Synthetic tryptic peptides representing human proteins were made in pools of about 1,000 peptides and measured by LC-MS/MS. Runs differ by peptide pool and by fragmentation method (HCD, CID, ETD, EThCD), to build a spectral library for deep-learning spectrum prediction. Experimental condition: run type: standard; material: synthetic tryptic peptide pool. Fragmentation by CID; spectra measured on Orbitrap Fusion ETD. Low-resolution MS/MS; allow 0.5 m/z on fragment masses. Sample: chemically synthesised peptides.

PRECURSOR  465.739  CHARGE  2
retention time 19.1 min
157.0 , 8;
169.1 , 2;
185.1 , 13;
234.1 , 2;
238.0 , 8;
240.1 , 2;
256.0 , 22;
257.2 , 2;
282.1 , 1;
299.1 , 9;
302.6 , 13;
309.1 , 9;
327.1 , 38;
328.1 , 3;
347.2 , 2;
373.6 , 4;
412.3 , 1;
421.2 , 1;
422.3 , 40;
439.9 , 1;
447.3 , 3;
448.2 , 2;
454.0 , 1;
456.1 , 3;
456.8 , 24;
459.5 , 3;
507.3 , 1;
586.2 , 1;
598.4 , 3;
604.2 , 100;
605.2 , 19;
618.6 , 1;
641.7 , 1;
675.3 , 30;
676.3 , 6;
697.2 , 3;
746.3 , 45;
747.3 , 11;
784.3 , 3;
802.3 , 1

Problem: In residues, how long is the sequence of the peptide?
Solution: Its length is 9 residues.

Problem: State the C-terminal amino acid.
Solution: K = lysine.

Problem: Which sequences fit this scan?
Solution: SPAAPC[Carbamidomethyl]LSK
Probability correct: 0.99

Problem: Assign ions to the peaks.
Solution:
234.1 → y2+
347.2 → y3+
604.2 → y5+
302.6 → y5++
675.3 → y6+
746.3 → y7+
373.6 → y7++
422.3 → y8++
185.1 → b2+
256.0 → b3+
327.1 → b4+
697.2 → b7+
784.3 → b8+
238.0 → b3-H2O+
309.1 → b4-H2O+
157.0 → a2+
299.1 → a4+
456.8 → p-H2O++
605.2 → y5+ 13C
676.3 → y6+ 13C
747.3 → y7+ 13C

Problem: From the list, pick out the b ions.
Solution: b2, b3, b4, b7 and b8.

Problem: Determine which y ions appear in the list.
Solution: y2, y3, y5, y6, y7 and y8.

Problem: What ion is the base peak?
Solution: The peak at m/z 604.2 is assigned to y5+, which represents the last 5 residues (PCLSK), charge 1+.

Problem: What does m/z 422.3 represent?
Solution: The identity of the m/z 422.3 peak is y8++: the last 8 residues (PAAPCLSK), charge 2+.